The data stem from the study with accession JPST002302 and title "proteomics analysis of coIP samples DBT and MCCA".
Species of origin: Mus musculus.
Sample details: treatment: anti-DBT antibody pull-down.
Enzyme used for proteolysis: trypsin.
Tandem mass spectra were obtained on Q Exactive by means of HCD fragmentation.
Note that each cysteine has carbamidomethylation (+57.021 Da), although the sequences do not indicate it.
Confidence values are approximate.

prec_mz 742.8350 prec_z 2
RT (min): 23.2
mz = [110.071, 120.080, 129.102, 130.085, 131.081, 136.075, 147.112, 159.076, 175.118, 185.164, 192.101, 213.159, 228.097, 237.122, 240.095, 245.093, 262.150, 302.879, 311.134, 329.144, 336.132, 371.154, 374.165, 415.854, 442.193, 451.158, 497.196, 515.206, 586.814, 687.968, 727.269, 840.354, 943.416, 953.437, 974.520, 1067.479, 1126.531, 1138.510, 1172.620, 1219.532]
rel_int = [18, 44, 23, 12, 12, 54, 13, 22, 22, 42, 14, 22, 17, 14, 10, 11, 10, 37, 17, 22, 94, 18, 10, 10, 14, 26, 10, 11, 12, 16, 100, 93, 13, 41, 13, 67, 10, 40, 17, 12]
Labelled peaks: no ion series assigned
Possible peptides: unidentified
Neutral mass: 1483.655 Da